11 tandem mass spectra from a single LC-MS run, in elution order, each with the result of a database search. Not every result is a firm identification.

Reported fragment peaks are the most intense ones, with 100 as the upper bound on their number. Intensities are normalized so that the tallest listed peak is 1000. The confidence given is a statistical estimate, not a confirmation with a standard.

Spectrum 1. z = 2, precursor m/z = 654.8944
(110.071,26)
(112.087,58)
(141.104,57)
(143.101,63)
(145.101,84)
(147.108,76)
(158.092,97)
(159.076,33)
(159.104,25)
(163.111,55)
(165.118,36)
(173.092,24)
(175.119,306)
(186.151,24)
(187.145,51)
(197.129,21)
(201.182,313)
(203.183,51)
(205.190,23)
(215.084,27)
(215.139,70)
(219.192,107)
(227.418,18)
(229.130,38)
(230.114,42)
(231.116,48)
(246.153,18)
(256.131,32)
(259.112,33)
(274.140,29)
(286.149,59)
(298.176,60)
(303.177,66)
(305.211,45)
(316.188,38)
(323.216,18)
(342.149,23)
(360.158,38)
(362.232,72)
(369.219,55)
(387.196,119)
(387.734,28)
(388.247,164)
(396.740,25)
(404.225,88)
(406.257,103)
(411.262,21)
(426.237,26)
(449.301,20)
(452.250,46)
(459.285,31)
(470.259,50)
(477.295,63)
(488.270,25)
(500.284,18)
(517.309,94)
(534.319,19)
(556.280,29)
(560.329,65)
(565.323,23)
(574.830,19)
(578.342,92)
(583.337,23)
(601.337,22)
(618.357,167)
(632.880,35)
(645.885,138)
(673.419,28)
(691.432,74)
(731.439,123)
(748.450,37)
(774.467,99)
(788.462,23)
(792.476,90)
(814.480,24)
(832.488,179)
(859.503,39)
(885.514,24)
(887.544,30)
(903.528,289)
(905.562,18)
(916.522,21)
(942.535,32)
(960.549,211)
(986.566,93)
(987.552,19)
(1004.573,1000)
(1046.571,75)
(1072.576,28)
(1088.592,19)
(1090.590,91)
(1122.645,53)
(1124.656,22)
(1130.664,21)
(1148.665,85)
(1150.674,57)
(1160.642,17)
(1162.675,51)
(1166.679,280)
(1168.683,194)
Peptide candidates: none found
Neutral mass: 1307.774 Da

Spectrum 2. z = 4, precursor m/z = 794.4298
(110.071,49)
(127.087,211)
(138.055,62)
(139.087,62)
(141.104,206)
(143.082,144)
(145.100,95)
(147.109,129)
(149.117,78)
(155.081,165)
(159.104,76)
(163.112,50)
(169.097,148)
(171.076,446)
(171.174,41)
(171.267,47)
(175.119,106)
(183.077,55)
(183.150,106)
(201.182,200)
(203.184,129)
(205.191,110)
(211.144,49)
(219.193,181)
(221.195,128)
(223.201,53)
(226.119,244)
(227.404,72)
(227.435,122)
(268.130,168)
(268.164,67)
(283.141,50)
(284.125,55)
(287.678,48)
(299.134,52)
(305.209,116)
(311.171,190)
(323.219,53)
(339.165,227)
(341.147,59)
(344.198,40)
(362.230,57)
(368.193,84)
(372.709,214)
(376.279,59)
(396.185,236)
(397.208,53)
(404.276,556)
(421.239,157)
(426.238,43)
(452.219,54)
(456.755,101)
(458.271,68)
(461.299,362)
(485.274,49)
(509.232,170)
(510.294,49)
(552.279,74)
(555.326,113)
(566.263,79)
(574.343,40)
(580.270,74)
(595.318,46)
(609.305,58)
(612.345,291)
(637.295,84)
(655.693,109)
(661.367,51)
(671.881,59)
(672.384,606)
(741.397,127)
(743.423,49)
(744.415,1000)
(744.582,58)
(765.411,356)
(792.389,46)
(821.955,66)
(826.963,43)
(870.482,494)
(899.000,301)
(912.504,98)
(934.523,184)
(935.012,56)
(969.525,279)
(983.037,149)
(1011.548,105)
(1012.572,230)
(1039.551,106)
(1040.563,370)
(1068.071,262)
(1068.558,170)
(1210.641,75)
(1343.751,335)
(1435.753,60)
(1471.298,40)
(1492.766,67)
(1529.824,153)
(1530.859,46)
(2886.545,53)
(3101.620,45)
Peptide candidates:
* (+304.21)-VGP(+15.99)P(+15.99)GPAGAP(+15.99)GPAGPLGEP(+15.99)GK(+304.21)EGPP(+15.99)GLR (75%)
* another sequence or form (25%)
Neutral mass: 3173.690 Da
Identified fragments:
m/z 127.087: int. GP-CO
m/z 143.082: int. GP(+15.99)-CO
m/z 155.081: int. GP
m/z 169.097: int. PA
m/z 171.076: int. GP(+15.99)
m/z 175.119: y1
m/z 183.150: int. PL-CO
m/z 211.144: int. PL
m/z 226.119: int. GPA
m/z 268.130: int. P(+15.99)GP
m/z 268.164: int. GPL
m/z 283.141: int. GPAG
m/z 284.125: int. GP(+15.99)P(+15.99)
m/z 299.134: int. GAP(+15.99)G
m/z 339.165: int. P(+15.99)GPA
m/z 341.147: int. GP(+15.99)P(+15.99)G
m/z 376.279: a1
m/z 396.185: int. P(+15.99)GPAG
m/z 397.208: int. PLGE
m/z 404.276: b1
m/z 458.271: y4
m/z 461.299: b2
m/z 509.232: int. P(+15.99)P(+15.99)GPAG
m/z 555.326: y5
m/z 574.343: b3
m/z 595.318: y6-NH3
m/z 612.345: y6
m/z 655.693: y17 3+
m/z 672.384: y10 2+
m/z 741.397: y7
m/z 744.415: b5
m/z 765.411: y12 2+
m/z 821.955: y13 2+
m/z 870.482: y14 2+
m/z 899.000: y15 2+
m/z 912.504: b7
m/z 934.523: y16 2+
m/z 969.525: b8
m/z 983.037: y17 2+
m/z 1011.548: y18 2+
m/z 1012.572: a9
m/z 1040.563: b9
m/z 1068.071: y19 2+
m/z 1210.641: b11
m/z 1343.751: y10
m/z 1435.753: b14
m/z 1529.824: y12

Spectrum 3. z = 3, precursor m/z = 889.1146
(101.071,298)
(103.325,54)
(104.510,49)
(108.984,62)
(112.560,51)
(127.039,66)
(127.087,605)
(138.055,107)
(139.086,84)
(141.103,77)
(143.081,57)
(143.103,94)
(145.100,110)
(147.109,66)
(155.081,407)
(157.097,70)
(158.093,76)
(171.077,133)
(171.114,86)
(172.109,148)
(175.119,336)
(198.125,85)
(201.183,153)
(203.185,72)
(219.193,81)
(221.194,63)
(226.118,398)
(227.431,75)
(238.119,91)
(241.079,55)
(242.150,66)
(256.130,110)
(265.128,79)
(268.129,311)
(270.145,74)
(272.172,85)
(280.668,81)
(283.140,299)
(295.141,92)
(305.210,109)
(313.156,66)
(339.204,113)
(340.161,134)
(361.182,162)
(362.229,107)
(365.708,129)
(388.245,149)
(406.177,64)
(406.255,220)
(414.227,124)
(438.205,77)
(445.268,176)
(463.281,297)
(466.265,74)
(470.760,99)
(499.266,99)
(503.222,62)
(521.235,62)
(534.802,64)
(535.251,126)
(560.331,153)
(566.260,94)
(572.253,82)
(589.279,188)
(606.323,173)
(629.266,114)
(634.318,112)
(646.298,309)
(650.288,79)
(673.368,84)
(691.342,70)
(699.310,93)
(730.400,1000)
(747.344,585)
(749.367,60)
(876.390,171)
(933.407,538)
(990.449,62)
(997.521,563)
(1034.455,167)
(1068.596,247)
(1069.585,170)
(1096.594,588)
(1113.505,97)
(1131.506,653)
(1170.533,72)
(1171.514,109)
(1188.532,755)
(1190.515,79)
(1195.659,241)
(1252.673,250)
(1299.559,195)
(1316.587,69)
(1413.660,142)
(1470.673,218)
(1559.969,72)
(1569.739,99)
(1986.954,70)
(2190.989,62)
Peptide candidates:
* (+304.21)-TGPP(+15.99)GPP(+15.99)GVVGPQGPTGETGPMGER (70%)
* another sequence or form (30%)
Neutral mass: 2664.322 Da
Identified fragments:
m/z 101.071: Imm-Q
m/z 127.087: int. GP-CO
m/z 143.081: int. P(+15.99)G-CO
m/z 155.081: int. GP
m/z 157.097: int. GV
m/z 158.093: y1-NH3
m/z 171.077: int. P(+15.99)G
m/z 175.119: y1
m/z 198.125: int. PQ-CO
m/z 226.118: int. PQ
m/z 238.119: int. GPT-H2O
m/z 256.130: int. GPT
m/z 268.129: int. GPP(+15.99)
m/z 270.145: int. P(+15.99)GV
m/z 283.140: int. GPQ
m/z 295.141: y5 2+
m/z 305.210: tag ion
m/z 340.161: int. GPQG
m/z 361.182: y3
m/z 406.255: b1
m/z 445.268: b2-H2O
m/z 463.281: b2
m/z 466.265: int. PP(+15.99)GVV
m/z 535.251: int. PP(+15.99)GPP(+15.99)G
m/z 560.331: b3
m/z 566.260: y11 2+
m/z 572.253: y5-NH3
m/z 589.279: y5
m/z 629.266: y6-NH3
m/z 646.298: y6
m/z 650.288: y13-NH3 2+
m/z 730.400: b5
m/z 747.344: y7
m/z 876.390: y8
m/z 933.407: y9
m/z 997.521: b8
m/z 1034.455: y10
m/z 1068.596: a9
m/z 1096.594: b9
m/z 1113.505: y11-H2O
m/z 1131.506: y11
m/z 1170.533: y12-H2O
m/z 1171.514: y12-NH3
m/z 1188.532: y12
m/z 1195.659: b10
m/z 1252.673: b11
m/z 1299.559: y13-NH3
m/z 1316.587: y13
m/z 1413.660: y14
m/z 1470.673: y15
m/z 1569.739: y16

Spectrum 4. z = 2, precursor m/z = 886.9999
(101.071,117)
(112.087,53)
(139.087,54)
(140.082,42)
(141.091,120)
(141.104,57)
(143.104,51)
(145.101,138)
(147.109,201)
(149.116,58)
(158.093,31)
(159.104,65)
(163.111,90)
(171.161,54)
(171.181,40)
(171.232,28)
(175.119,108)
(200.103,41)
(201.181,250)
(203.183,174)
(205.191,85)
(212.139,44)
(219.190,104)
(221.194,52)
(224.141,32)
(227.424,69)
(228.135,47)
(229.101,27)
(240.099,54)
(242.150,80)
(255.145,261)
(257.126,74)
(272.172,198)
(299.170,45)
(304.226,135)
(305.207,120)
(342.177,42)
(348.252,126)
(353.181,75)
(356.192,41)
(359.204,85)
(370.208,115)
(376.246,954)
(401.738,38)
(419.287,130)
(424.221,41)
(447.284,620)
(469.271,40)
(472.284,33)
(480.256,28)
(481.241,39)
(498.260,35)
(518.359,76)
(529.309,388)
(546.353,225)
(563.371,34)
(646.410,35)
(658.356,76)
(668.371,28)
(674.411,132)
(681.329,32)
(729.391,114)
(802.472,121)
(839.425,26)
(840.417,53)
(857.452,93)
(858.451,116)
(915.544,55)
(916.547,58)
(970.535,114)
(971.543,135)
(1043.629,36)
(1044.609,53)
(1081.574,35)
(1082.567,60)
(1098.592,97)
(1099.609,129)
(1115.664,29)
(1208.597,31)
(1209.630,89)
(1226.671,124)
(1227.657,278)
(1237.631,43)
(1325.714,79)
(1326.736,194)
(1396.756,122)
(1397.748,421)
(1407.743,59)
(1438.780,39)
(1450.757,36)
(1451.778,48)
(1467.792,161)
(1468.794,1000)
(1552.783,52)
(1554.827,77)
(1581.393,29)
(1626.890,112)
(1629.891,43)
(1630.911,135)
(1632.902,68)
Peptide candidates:
* (+304.21)-AAVQQLQAEGLSPR picked at isotope +1 (99%)
Modified residues: an iTRAQ 8-plex tag on the N-terminus
Neutral mass: 1771.985 Da (M+1 peak)
Identified fragments:
m/z 101.071: Imm-Q
m/z 112.087: Imm-R-NH3
m/z 158.093: y1-NH3
m/z 175.119: y1
m/z 200.103: int. QA
m/z 228.135: int. VQ
m/z 242.150: int. QL
m/z 255.145: y2-NH3
m/z 257.126: int. QQ
m/z 272.172: y2
m/z 299.170: int. AVQ
m/z 342.177: y3-NH3
m/z 348.252: a1
m/z 356.192: y7-H2O 2+
m/z 359.204: y3
m/z 370.208: int. QQL
m/z 376.246: b1
m/z 419.287: a2
m/z 447.284: b2
m/z 472.284: y4
m/z 518.359: a3
m/z 529.309: y5
m/z 546.353: b3
m/z 658.356: y6
m/z 674.411: b4
m/z 729.391: y7
m/z 802.472: b5
m/z 839.425: y8-H2O
m/z 840.417: y8-NH3
m/z 857.452: y8
m/z 858.451: y8 M+1
m/z 915.544: b6
m/z 916.547: b6 M+1
m/z 970.535: y9
m/z 971.543: y9 M+1
m/z 1043.629: b7
m/z 1081.574: y10-NH3
m/z 1098.592: y10
m/z 1209.630: y11-NH3
m/z 1226.671: y11
m/z 1325.714: y12
m/z 1396.756: y13
m/z 1397.748: y13 M+1

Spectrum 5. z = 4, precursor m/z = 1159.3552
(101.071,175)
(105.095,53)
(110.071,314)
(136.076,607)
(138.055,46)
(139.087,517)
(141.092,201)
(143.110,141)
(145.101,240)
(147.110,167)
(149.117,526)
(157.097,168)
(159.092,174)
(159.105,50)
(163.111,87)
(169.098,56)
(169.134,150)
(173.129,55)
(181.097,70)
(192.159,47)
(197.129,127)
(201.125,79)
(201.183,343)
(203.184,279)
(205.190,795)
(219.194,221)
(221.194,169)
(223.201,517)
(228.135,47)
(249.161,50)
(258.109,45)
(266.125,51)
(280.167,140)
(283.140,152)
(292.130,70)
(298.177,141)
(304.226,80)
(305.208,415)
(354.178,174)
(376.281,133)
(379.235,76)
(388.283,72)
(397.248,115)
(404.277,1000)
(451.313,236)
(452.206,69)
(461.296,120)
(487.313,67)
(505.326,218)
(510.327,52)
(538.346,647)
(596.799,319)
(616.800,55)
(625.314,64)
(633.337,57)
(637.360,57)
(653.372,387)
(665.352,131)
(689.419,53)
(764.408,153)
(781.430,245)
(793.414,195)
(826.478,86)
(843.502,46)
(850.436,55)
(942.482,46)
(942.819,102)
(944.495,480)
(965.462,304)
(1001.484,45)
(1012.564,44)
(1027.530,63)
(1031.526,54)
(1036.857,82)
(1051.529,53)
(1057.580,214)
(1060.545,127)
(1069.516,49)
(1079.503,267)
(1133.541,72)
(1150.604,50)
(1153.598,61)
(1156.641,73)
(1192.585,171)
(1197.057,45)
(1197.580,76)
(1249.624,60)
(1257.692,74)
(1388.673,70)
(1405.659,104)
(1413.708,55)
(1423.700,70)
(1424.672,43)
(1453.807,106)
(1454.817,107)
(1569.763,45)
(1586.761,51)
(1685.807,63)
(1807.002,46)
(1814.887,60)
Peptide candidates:
* (+304.21)-VTC(+57.02)QGDNLGSSYVQWHQQK(+304.21)PGQAPVTVIYQDSK(+304.21) picked at isotope +3 (80%)
* (+304.21)-VTC(+57.02)QGDNLGSSYVQWHQ(+0.98)QK(+304.21)PGQAPVTVIYQDSK(+304.21) picked at isotope +2 (5%)
* (+304.21)-VTC(+57.02)QGDNLGSSYVQ(+0.98)WHQQK(+304.21)PGQAPVTVIYQDSK(+304.21) picked at isotope +2 (5%)
* (+304.21)-VTC(+57.02)QGDNLGSSYVQWHQQ(+0.98)K(+304.21)PGQAPVTVIYQDSK(+304.21) picked at isotope +2 (5%)
Deamidation and a 13C precursor both add about 1 Da.
Neutral mass: 4633.392 Da (M+3 peak)
Identified fragments (first sequence):
m/z 101.071: Imm-Q
m/z 110.071: Imm-H
m/z 136.076: Imm-Y
m/z 159.092: Imm-W
m/z 169.098: int. AP
m/z 169.134: int. PV-CO
m/z 197.129: int. PV
m/z 228.135: int. NL
m/z 266.125: int. HQ
m/z 280.167: int. PVT-H2O
m/z 283.140: int. PGQ
m/z 292.130: int. YQ
m/z 298.177: int. PVT
m/z 354.178: int. PGQA
m/z 376.281: a1
m/z 404.277: b1
m/z 451.313: y1
m/z 487.313: b2-H2O
m/z 505.326: b2
m/z 510.327: int. PVTVI
m/z 538.346: y2
m/z 637.360: a3
m/z 653.372: y3
m/z 665.352: b3
m/z 689.419: int. QQK(+304.21)
m/z 764.408: y4-NH3
m/z 781.430: y4
m/z 793.414: b4
m/z 826.478: int. HQQK(+304.21)
m/z 850.436: b5
m/z 942.482: b19 3+
m/z 942.819: b19 3+ M+1
m/z 944.495: y5
m/z 965.462: b6
m/z 1057.580: y6
m/z 1079.503: b7
m/z 1156.641: y7
m/z 1192.585: b8
m/z 1197.057: b18 2+
m/z 1249.624: b9
m/z 1257.692: y8
m/z 1405.659: b11-H2O
m/z 1453.807: y10
m/z 1454.817: y10 M+1
m/z 1586.761: b12
m/z 1685.807: b13
m/z 1807.002: y14

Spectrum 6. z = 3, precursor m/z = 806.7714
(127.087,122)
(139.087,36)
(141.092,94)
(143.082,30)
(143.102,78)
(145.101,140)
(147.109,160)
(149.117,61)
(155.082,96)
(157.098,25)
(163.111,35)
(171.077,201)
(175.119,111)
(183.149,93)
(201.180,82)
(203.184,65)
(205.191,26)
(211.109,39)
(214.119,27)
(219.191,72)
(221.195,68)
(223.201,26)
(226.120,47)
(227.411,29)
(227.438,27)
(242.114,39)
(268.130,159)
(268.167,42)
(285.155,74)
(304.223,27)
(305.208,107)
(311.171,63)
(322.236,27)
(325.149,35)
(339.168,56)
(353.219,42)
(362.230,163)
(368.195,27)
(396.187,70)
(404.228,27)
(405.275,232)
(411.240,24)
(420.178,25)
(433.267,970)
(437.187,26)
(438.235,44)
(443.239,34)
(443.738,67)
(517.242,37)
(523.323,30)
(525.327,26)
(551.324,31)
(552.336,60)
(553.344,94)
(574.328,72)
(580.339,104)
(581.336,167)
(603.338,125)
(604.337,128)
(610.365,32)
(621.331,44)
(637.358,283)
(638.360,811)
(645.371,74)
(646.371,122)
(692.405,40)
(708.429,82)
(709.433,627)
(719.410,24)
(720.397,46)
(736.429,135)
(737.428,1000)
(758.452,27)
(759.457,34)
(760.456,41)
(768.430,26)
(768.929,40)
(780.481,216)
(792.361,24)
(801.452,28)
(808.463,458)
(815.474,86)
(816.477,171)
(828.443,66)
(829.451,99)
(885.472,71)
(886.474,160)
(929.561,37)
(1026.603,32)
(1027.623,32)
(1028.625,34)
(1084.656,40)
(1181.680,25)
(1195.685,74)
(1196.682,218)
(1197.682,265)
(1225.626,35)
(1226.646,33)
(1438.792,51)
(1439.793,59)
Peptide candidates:
* (+304.21)-GAP(+15.99)GPQGPP(+15.99)GAP(+15.99)GPLGIAGLTGAR (65%)
* another sequence or form (35%)
Neutral mass: 2417.292 Da
Identified fragments:
m/z 175.119: y1
m/z 362.230: b1
m/z 404.228: y4
m/z 405.275: a2
m/z 433.267: b2
m/z 574.328: y6
m/z 603.338: b4
m/z 645.371: y7
m/z 758.452: y8
m/z 815.474: y9
m/z 828.443: b6
m/z 885.472: b7
m/z 1195.685: y13

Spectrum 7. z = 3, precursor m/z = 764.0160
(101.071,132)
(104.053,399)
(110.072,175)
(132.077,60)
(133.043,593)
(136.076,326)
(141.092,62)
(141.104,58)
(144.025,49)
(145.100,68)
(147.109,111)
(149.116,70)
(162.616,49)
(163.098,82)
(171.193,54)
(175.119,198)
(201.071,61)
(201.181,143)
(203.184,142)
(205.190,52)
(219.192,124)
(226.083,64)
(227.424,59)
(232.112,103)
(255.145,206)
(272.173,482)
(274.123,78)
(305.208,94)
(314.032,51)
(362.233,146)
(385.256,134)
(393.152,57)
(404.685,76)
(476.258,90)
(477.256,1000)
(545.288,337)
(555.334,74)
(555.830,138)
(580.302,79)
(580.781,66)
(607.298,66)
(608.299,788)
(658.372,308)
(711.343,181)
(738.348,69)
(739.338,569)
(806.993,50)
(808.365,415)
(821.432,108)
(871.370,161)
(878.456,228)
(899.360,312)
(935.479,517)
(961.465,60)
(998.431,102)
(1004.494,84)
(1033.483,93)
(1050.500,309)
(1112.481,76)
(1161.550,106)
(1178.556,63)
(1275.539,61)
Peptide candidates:
* (+304.21)-GDMMC(+57.02)VNQN(+0.98)GGYLC(+57.02)IPR (90%)
Modified residues: an iTRAQ 8-plex tag on the N-terminus, carbamidomethylation on C5, deamidation on N9 and carbamidomethylation on C14
Neutral mass: 2289.026 Da
Identified fragments:
m/z 101.071: Imm-Q
m/z 104.053: Imm-M
m/z 133.043: Imm-C(cam)
m/z 136.076: Imm-Y
m/z 175.119: y1
m/z 255.145: y2-NH3
m/z 272.173: y2
m/z 274.123: int. LC(+57.02)
m/z 362.233: b1
m/z 385.256: y3
m/z 477.256: b2
m/z 545.288: y4
m/z 580.302: a3
m/z 608.299: b3
m/z 658.372: y5
m/z 711.343: a4
m/z 739.338: b4
m/z 821.432: y6
m/z 871.370: a5
m/z 878.456: y7
m/z 899.360: b5
m/z 935.479: y8
m/z 998.431: b6
m/z 1033.483: y9-NH3
m/z 1050.500: y9
m/z 1112.481: b7
m/z 1161.550: y10-NH3
m/z 1178.556: y10

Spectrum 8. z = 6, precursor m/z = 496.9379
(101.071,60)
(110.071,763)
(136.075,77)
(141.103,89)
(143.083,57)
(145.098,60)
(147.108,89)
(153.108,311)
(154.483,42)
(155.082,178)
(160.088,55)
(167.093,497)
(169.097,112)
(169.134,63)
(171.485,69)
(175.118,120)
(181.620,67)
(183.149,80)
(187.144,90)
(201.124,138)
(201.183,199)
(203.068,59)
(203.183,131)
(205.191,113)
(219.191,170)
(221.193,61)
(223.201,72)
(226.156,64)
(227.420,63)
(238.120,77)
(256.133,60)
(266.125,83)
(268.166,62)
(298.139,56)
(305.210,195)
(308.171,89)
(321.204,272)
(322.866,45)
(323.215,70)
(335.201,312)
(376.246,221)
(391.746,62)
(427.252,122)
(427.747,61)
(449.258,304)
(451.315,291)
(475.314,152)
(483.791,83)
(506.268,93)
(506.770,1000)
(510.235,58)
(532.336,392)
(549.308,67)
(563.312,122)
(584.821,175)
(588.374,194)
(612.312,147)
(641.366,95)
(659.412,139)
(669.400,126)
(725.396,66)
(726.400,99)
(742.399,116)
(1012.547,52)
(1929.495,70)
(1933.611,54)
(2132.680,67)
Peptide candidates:
* (+304.21)-AVGHLDDLPGTLSDLSDLH(+57.02)AHK(+304.21) (90%)
Modified residues: an iTRAQ 8-plex tag on the N-terminus, carbamidomethylation on H19 and an iTRAQ 8-plex tag on K22
Neutral mass: 2975.584 Da
Identified fragments:
m/z 110.071: Imm-H
m/z 155.082: int. PG
m/z 201.124: int. LS
m/z 203.068: int. SD
m/z 266.125: int. H(+57.02)A
m/z 268.166: int. LPG
m/z 305.210: tag ion
m/z 308.171: int. LH(+57.02)
m/z 322.866: y5 3+
m/z 335.201: b4 2+
m/z 376.246: b1
m/z 391.746: b5 2+
m/z 427.252: y4 2+
m/z 449.258: b6 2+
m/z 451.315: y1
m/z 475.314: b2
m/z 483.791: y5 2+
m/z 506.770: b7 2+
m/z 532.336: b3
m/z 563.312: b8 2+
m/z 584.821: y7 2+
m/z 588.374: y2
m/z 641.366: y8 2+
m/z 659.412: y3
m/z 669.400: b4
m/z 742.399: y10 2+
m/z 1012.547: b7

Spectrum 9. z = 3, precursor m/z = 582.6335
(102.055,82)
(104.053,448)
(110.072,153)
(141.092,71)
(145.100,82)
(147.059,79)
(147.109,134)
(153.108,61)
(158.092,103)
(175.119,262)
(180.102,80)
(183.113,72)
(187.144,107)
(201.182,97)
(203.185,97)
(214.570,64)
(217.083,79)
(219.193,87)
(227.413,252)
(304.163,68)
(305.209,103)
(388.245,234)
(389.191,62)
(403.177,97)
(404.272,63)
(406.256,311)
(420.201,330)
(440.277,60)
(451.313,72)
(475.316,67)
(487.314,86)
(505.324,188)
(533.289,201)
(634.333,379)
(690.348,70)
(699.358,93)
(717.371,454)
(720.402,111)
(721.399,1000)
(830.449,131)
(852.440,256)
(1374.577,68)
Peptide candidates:
* (+304.21)-TVTDMLM(+15.99)TIC(+71.04)AR (70%)
* another sequence or form (30%)
Neutral mass: 1744.879 Da
Identified fragments:
m/z 104.053: Imm-M
m/z 158.092: y1-NH3
m/z 175.119: y1
m/z 217.083: int. TD
m/z 305.209: tag ion
m/z 403.177: y3-NH3
m/z 406.256: b1
m/z 420.201: y3
m/z 487.314: b2-H2O
m/z 505.324: b2
m/z 533.289: y4
m/z 634.333: y5
m/z 717.371: y6-CH4SO
m/z 721.399: b4
m/z 830.449: y7-CH4SO
m/z 852.440: b5

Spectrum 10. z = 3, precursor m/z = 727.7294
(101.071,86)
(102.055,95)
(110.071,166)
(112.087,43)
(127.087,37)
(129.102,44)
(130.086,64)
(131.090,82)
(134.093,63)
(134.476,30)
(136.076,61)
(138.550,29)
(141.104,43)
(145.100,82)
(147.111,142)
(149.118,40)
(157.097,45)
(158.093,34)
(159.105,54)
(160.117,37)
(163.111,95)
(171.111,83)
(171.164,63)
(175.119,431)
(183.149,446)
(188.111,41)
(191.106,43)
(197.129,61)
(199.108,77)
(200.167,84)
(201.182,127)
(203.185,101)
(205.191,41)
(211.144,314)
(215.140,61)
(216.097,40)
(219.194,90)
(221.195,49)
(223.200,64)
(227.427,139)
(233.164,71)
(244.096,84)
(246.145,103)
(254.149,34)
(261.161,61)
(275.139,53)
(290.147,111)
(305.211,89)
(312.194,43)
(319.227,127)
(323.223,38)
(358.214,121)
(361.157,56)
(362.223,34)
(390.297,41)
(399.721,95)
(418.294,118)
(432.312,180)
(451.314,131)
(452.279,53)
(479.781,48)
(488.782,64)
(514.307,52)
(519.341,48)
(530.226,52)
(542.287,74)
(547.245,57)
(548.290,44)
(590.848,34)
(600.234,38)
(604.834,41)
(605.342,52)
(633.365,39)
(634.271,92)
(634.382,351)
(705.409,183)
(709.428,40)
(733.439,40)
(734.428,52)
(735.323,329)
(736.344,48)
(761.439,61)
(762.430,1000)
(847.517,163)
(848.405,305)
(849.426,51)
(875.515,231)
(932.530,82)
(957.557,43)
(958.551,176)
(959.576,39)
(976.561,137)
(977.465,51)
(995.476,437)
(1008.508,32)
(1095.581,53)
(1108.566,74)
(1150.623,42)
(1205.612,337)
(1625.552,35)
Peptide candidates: none found
Neutral mass: 2180.166 Da

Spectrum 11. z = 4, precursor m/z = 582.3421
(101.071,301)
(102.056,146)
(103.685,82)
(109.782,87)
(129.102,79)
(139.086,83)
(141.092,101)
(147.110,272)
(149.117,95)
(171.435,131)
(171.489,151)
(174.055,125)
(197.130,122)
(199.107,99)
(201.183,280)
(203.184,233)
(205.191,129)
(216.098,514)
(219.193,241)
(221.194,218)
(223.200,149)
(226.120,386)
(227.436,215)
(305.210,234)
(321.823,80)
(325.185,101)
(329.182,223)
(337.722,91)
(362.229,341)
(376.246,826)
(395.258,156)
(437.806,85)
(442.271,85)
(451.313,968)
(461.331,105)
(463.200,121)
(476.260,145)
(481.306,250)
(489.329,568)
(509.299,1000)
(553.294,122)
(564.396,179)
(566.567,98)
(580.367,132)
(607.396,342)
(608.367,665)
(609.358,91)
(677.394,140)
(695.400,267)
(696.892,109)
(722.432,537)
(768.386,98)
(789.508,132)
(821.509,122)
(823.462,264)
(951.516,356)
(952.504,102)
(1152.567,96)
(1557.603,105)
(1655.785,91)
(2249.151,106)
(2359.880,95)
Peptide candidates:
* (+304.21)-GFVSQQLTNLLVN(+0.98)GVK(+304.21) (90%)
Modified residues: an iTRAQ 8-plex tag on the N-terminus, deamidation on N13 and an iTRAQ 8-plex tag on K16
Neutral mass: 2325.339 Da
Identified fragments:
m/z 101.071: Imm-Q
m/z 305.210: tag ion
m/z 329.182: int. LTN
m/z 362.229: b1
m/z 451.313: y1
m/z 481.306: a2
m/z 509.299: b2
m/z 580.367: a3
m/z 607.396: y3
m/z 608.367: b3
m/z 677.394: b4-H2O
m/z 695.400: b4
m/z 722.432: y4
m/z 821.509: y5
m/z 823.462: b5
m/z 951.516: b6

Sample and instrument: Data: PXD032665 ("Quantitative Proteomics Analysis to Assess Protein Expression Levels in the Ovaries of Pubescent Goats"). Sample origin: Capra hircus. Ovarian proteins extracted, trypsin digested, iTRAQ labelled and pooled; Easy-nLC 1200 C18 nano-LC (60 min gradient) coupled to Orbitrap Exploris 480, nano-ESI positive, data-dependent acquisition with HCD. Conditions of this sample: strain: Anhui white goat; material: ovary; itraq mix: prepubertal and pubertal ovaries. Digestion of the proteins employed trypsin.